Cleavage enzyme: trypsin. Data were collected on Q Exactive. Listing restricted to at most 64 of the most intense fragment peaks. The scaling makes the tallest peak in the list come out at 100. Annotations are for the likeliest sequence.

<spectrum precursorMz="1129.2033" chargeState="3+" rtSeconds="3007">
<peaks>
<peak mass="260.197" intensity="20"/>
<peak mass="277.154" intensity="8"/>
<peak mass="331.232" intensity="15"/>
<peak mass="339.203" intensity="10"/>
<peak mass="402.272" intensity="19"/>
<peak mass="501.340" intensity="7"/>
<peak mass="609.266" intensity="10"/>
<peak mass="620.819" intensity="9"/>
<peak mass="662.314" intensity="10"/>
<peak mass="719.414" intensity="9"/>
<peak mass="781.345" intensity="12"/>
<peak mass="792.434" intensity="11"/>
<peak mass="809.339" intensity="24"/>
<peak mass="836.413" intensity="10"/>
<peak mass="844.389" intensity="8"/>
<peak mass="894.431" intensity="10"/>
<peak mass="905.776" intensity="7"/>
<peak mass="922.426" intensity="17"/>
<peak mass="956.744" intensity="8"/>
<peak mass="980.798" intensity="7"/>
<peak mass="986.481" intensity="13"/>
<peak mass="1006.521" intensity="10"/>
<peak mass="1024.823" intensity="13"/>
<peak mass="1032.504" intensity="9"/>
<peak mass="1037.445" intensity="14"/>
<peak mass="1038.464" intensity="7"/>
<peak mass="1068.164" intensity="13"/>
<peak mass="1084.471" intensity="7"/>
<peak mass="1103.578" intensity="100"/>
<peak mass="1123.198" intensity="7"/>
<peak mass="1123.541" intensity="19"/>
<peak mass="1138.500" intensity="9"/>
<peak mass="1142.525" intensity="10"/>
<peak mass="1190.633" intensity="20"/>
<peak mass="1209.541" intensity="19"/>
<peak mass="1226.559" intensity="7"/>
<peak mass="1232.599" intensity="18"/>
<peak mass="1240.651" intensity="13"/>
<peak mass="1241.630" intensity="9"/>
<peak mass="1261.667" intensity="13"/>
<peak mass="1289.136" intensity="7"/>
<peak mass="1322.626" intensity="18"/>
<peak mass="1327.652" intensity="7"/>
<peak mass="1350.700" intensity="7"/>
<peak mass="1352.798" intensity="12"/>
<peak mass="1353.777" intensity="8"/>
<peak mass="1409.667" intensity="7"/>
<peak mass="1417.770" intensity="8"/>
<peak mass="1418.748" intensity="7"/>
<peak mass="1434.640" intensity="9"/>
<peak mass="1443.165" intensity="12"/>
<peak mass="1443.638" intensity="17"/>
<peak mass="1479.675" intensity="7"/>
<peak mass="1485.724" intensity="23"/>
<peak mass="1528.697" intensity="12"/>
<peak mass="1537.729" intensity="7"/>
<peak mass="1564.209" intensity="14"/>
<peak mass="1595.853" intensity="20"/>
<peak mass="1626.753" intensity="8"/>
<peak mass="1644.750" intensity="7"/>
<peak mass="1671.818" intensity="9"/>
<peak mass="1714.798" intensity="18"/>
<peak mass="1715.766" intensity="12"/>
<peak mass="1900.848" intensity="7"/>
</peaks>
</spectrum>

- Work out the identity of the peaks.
    260.197 y2 +LK
  331.232 y3 +A
  402.272 y4 +A
  501.340 y5 +V
  719.414 y7 +SM
  1006.521 y10 +GTE
  1103.578 y11 +P
  1240.651 y12 +H
  620.819 y12^2+
  1327.652 y13 +S
  1485.724 y15 +GT
  1671.818 y16 +W
  836.413 y16^2+
  1032.504 y20^2+
  1232.599 y24^2+
  1289.136 y25^2+ +I
  1024.823 y30^3+
  809.339 b8
  922.426 b9 +I
  1037.445 b10 +D
  1138.500 b11 +T
  1209.541 b12 +A
  1322.626 b13 +I
  1409.667 b14 +S
  1714.798 b17 +SFA
  1900.848 b18 +W
  1479.675 b15-NH3
  1626.753 b16-NH3
  1434.640 b28-NH3^2+
  781.345 a8
  894.431 a9
  1123.198 prec-H2O^3+
  1123.541 prec-NH3^3+

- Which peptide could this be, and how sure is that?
  AIEN(+0.98)GADHIDTAISSFAWGTSHPGTESMVAALK
How sure: fairly confident
Lower-ranked matches: none in contention